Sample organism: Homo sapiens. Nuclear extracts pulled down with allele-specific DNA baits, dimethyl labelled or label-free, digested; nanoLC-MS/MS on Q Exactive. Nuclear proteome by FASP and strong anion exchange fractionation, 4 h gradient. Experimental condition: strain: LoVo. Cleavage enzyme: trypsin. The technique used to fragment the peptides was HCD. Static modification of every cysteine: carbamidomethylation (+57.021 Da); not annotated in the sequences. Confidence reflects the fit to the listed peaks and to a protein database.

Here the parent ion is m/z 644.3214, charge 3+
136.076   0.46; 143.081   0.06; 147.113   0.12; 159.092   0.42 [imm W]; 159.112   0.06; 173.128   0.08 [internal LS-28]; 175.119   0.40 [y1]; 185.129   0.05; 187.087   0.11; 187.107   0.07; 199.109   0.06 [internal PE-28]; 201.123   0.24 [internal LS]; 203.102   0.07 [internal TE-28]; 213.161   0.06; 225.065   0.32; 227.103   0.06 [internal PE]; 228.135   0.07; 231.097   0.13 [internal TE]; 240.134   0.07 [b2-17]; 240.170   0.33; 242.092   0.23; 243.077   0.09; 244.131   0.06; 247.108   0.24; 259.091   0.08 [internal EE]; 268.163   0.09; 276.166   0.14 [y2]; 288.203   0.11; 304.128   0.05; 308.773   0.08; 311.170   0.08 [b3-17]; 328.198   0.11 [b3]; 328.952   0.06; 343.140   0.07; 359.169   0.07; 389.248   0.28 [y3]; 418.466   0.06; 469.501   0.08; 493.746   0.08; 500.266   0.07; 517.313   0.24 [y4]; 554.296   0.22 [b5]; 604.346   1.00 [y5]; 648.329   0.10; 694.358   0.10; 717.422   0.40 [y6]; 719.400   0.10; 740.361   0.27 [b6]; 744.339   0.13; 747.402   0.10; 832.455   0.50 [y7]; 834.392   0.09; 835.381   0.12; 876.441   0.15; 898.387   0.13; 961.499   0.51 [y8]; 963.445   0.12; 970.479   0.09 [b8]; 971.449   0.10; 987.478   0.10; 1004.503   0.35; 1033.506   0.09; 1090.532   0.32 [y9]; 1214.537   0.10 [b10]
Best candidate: KQAPEWTEEDLSQLTR
Match confidence: 99%
Runners-up: none
Modifications: none | Elemental formula: C83H131N23O30 | Mass error: -0.4 ppm | Cleavages seen: 12 of 15 | From protein: DnaJ homolog subfamily C member 1 (DNAJC1, Q96KC8) | Position in protein: 325-340 | Taxon: Homo sapiens | Precursor neutral mass: 1929.942 Da